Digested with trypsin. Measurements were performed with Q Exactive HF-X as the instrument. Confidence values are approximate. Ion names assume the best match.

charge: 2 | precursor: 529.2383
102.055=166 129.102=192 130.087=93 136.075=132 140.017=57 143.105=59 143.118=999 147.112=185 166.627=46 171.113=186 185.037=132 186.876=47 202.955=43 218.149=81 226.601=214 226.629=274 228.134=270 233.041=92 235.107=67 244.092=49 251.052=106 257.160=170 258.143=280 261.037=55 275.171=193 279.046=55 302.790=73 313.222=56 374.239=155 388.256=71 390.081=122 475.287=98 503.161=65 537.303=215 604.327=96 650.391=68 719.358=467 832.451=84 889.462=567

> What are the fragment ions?
258.14 = y2-NH3+ | 537.30 = y4+ | 275.17 = y2+ | 129.10 = y1-H2O+ | 147.11 = y1+ | 257.16 = y2-H2O+ | 102.06 = a1+ | 374.24 = y3+ | 136.08 = imm(Y) | 390.08 = b3-H2O+ | 251.05 = a2+ | 130.09 = y1-NH3+ | 650.39 = y5+ | 503.16 = b4-H2O+ | 261.04 = b2-H2O+ | 279.05 = b2+

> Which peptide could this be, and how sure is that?
EC(mmts)ELYVQK (99%)

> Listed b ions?
b2.

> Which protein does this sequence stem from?
cAMP-dependent protein kinase type I-alpha regulatory subunit (PRKAR1A, P10644), residues 17 to 24.

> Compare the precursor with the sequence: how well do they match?
With a calculated m/z of 529.2383, the error comes to 0.0 ppm.

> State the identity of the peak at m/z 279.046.
m/z 279.046 is labelled b2+, which refers to the first 2 residues (EC), charge 1+.